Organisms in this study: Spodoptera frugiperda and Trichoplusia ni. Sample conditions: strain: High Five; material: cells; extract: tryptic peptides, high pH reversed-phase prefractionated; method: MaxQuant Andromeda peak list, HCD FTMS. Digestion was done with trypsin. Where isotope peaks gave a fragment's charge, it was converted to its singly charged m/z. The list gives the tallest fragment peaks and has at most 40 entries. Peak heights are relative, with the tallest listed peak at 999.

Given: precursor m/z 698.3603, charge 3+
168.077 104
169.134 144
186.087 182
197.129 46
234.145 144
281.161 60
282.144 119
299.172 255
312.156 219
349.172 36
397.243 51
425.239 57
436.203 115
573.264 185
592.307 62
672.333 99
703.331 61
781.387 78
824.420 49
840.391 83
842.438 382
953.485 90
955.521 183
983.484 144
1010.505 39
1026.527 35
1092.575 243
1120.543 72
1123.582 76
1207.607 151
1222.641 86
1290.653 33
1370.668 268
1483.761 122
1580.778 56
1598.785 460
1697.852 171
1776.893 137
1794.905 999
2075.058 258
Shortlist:
* QGLPVDIYDHLGLVHSDSK [confident, 99%]
PTMs: none; Formula: C93H145N25O30; Calculated monoisotopic mass: 2092.0589 Da; Precursor mass error: +0.1 ppm; Intensity explained: 87%; Bond coverage: 15 of 18; Protein: Bifunctional lysine-specific demethylase and histidyl-hydroxylase (LOC113505739, A0A7E5WU31); Stretches of unproven order: Q1-G2, G12-L13, S18-K19
Fragment assignments: 168.077 b2-H2O; 169.134 internal-PV-CO; 186.087 b2; 197.129 internal-PV; 234.145 y2; 281.161 b3-H2O; 282.144 b3-NH3; 299.172 b3; 312.156 internal-PVD; 349.172 y3; 425.239 internal-LPVD; 436.203 y4; 573.264 y5; 592.307 b6-H2O; 672.333 y6; 703.331 internal-PVDIYD; 824.420 y8-H2O; 842.438 y8; 955.521 y9; 983.484 b9-H2O; 1092.575 y10; 1120.543 b10-H2O; 1207.607 y11; 1290.653 b12-H2O; 1370.668 y12; 1483.761 y13; 1580.778 y14-H2O; 1598.785 y14; 1697.852 y15; 1776.893 y16-H2O; 1794.905 y16